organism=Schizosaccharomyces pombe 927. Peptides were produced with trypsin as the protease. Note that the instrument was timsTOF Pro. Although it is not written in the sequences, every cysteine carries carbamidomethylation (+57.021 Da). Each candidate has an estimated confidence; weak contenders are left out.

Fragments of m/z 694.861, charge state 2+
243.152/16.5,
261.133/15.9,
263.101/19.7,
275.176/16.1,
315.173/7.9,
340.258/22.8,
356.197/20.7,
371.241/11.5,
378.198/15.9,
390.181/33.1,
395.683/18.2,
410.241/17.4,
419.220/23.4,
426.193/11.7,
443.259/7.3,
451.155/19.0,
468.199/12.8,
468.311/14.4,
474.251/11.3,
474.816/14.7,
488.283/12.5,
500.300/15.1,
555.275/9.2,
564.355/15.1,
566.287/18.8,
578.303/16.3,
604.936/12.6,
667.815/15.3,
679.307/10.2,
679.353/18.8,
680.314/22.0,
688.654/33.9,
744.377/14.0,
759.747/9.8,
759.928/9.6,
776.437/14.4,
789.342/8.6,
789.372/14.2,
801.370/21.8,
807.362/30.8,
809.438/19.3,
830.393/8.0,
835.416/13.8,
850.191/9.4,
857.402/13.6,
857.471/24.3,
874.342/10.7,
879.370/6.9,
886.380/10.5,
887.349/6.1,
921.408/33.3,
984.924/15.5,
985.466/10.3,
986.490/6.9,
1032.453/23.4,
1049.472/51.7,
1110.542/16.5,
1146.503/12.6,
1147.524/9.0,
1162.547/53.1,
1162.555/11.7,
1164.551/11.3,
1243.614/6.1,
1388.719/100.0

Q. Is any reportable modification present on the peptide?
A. Yes, specifically oxidation on M9.

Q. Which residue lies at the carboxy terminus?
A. R (arginine).

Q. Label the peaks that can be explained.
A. y5+ at 679.307; y6+ +Q at 807.362; y7+ +N at 921.408; y8+ +Q at 1049.472; y9+ +I at 1162.555; b3+ +LLI at 340.258; b4+ +Q at 468.311; y3-CH4SO+ at 371.241; y6-H2O+ at 789.342; y8-CH4SO+ at 985.466; y8-NH3+ at 1032.453; b5-H2O+ at 564.355; precursor+ at 1388.719

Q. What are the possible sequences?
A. LLIQNQDEM[Oxidation]IR
Confidence in the match: almost certain, 99%

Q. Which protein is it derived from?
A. ADP,ATP carrier protein (anc1, Q09188), residues 53 to 63.

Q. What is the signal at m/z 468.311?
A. The peak at m/z 468.311 comes from b4+, that is, the first 4 residues (LLIQ), charge 1+.